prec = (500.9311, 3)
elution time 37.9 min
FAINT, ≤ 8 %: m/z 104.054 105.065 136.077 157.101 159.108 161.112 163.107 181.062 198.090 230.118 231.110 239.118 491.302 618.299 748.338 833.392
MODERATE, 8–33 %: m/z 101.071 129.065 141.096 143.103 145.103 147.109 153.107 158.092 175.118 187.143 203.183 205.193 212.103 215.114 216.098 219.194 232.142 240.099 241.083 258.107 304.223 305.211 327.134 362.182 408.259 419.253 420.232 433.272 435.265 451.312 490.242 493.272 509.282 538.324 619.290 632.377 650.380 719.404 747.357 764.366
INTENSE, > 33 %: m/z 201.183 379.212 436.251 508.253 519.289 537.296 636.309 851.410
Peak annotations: b(2)-H2O at 519.29, b(1) at 436.25, b(2) at 537.30, y(5) at 636.31, y(3) at 379.21, y(4) at 508.25, y(7) at 851.41, y(2) at 232.14, cleaved tag at 305.21, y(1) at 175.12, b(3) at 650.38, y(1)-NH3 at 158.09, int SQ at 216.10, y(5)-NH3 at 619.29, int QE-H2O at 240.10, y(6) at 764.37, b(4)-H2O at 719.40, a(1) at 408.26, y(4)-H2O at 490.24, immonium Q at 101.07, y(3)-NH3 at 362.18, b(3)-H2O at 632.38, y(2)-NH3 at 215.11, int QE at 258.11, y(5)-H2O at 618.30, y(7)-H2O at 833.39, immonium M at 104.05
ID: [iTRAQ8plex]-MTISQQEFGR
Certainty: 99%
Theoretical neutral mass: 1499.7709 Da
Intensity explained: 63%
Cleavages seen: 9 of 9
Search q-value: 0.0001
From protein: 26S proteasome non-ATPase regulatory subunit 4 (PSMD4, P55036)
Position in protein: 263-272
Taxon: Homo sapiens
Measured neutral mass: 1499.771 Da
Order not shown by the fragments: none

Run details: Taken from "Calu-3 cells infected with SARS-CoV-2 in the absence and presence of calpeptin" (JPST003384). In terms of species, the sample is from Homo sapiens. Experimental condition: strain: Calu-3; material: cells. The sample was digested using trypsin. Instrument | TripleTOF 5600.